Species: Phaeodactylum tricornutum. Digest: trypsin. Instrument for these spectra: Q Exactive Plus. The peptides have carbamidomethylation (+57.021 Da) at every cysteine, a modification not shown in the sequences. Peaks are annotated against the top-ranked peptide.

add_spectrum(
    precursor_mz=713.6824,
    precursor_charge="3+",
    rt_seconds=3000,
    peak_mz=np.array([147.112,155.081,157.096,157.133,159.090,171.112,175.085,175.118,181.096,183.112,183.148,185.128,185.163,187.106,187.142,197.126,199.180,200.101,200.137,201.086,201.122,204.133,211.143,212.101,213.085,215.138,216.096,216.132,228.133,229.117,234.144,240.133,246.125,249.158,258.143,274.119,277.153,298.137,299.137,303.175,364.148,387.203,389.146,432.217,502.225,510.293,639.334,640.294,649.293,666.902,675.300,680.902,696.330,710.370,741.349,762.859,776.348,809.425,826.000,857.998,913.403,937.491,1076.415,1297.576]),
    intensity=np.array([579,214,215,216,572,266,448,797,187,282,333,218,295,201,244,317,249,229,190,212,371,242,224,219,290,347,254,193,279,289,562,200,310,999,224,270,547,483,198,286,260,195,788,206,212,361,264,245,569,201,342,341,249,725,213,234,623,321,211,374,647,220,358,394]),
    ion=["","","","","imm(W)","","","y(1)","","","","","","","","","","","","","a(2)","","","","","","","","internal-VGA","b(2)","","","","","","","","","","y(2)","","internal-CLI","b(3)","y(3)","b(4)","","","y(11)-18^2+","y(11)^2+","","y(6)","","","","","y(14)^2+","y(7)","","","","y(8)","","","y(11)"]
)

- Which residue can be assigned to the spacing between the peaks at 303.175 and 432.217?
  The peaks are 129.042 apart, matching glutamate (E) with residue mass 129.043.

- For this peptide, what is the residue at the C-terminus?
  R = arginine.

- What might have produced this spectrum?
  LDCLIVGAPTWHTGADEQR - 99%